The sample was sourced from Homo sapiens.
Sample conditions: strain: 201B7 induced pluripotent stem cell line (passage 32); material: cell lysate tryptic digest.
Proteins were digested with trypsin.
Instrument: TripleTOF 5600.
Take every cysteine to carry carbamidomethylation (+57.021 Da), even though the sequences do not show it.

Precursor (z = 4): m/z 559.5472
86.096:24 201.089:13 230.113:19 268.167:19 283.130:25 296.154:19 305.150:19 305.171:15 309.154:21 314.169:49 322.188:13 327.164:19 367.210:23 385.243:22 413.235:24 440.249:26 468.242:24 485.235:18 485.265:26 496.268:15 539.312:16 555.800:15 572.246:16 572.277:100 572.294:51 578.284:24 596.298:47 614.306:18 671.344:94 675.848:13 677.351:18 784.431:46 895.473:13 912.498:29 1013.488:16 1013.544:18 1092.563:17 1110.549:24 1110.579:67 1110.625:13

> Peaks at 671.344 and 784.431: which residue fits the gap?
That is a gap of 113.087, so it matches leucine or isoleucine (L/I) (residue mass 113.084).

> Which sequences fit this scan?
EALAQTVLAEVPTQLVSYFR - firm, 99%

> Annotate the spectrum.
322.188 (y2) | 572.277 (y4) | 671.344 (y5) | 784.431 (y6) | 912.498 (y7) | 1013.544 (y8) | 1110.579 (y9) | 555.800 (y9(2+)) | 201.089 (b2) | 314.169 (b3) | 614.306 (b6) | 895.473 (y7-NH3) | 1092.563 (y9-H2O) | 296.154 (b3-H2O) | 596.298 (b6-H2O) | 230.113 (int(QT)) | 309.154 (int(PTQ-H2O)) | 327.164 (int(PTQ)) | 385.243 (int(TVLA)) | 413.235 (int(VLAE)) | 440.249 (int(PTQL)) | 539.312 (int(PTQLV)) | 86.096 (imm. L/I)